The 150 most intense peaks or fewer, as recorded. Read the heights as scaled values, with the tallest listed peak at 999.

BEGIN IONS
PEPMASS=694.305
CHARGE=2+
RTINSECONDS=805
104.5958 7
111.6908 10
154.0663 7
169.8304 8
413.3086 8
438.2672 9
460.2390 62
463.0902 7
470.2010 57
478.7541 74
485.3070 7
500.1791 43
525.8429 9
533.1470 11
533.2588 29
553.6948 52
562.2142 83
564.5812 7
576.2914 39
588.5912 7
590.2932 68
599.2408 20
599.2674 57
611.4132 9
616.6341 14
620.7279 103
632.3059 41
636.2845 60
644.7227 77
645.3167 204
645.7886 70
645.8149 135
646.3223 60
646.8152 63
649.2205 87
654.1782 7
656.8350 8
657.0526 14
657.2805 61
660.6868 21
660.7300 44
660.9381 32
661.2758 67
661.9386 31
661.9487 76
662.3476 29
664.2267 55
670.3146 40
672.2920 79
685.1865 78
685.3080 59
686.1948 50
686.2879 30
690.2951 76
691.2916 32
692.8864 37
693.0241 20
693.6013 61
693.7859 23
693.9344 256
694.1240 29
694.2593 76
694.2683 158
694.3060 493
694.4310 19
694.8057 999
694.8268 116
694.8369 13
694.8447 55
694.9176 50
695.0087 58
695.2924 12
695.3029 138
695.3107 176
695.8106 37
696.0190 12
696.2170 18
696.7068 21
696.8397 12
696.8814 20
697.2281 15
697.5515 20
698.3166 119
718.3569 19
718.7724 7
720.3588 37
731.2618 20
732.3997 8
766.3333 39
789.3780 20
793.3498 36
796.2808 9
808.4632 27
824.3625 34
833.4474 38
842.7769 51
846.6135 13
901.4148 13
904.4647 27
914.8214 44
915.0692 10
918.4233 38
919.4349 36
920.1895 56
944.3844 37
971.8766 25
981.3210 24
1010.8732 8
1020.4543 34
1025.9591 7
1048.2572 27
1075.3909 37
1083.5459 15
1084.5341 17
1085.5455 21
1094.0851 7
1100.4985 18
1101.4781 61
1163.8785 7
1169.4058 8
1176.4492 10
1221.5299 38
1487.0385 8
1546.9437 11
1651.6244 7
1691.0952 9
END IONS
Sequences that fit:
#1 SASSHEVPPGS(+79.97)PR, very likely, 90%
PTMs: phosphorylation on S11
Chemical formula: C54H87N18O23P
Cleavages seen: 3 of 12
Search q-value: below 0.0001
From protein: Anaphase-promoting complex subunit 1 (ANAPC1, Q9H1A4)
Protein positions: 192-204
Taxon: Homo sapiens
Fragment annotation: 690.2951: y(6) | 789.3780: y(7) +V | 918.4233: y(8) +E | 470.2010: b(5) | 599.2408: b(6) +E | 698.3166: b(7) +V | 672.2920: y(6)-H2O | 670.3146: a(7) | 645.3167: p-H3PO4 2+ | 685.3080: p-H2O 2+ | 694.3060: p 2+ | 645.8149: p-H3PO4 2+ iso1 | 646.3223: p-H3PO4 2+ iso2 | 919.4349: y(8) iso1

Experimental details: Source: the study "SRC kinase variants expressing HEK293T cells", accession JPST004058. Sample species: Homo sapiens. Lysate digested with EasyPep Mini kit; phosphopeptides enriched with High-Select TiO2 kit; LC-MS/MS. The sample: strain: HEK293T; material: cell lysate; extract: TiO2 phosphopeptide enrichment. The digest was prepared with trypsin.